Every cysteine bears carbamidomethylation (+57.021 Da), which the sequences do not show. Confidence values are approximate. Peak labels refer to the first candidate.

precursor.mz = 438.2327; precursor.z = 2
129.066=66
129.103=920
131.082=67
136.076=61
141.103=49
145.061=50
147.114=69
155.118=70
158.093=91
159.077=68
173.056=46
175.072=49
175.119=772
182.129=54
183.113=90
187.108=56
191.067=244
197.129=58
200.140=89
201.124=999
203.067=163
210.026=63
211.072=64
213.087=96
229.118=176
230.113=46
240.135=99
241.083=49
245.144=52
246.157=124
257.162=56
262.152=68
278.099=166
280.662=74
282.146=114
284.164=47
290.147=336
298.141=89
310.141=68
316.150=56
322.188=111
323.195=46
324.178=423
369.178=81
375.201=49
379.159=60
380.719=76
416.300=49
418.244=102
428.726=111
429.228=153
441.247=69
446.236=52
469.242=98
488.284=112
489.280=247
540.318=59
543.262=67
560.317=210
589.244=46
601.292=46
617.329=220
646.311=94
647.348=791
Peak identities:
* 175.119 = y1 +R
* 290.147 = y2 +D
* 418.244 = y3 +K
* 489.280 = y4 +A
* 245.144 = y4++
* 560.317 = y5 +A
* 280.662 = y5++
* 647.348 = y6 +S
* 324.178 = y6++
* 380.719 = y7++ +I
* 229.118 = b2 +DI
* 316.150 = b3 +S
* 158.093 = y1-NH3
* 298.141 = b3-H2O
* 369.178 = b4-H2O
* 201.124 = a2
* 429.228 = precursor-H2O++
* 131.082 = int(SA-CO)
* 159.077 = int(SA)
* 200.140 = int(AK)
* 230.113 = int(SAA)
Suggested sequence: DISAAKDR
ID confidence: very high, 99%
Runners-up: none close
Modified residues: none; Chemical formula: C35H62N12O14; Calculated mass: 874.4508 Da; Explained intensity: 53%; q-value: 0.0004; Source protein: Filensin (BFSP1, Q12934); Protein positions: 168-175; Cleavage: one end was not made by the enzyme; Residues the ladder does not order: none

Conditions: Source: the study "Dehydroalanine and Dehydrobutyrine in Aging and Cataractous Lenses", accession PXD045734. Species sampled: Homo sapiens. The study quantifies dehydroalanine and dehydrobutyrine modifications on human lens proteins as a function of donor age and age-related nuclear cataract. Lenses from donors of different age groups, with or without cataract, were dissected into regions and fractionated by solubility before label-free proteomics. Experimental condition: material: lens fiber cells; extract: urea-insoluble fraction. Proteins were subjected to digestion with trypsin. Which instrument and fragmentation? Q Exactive and HCD.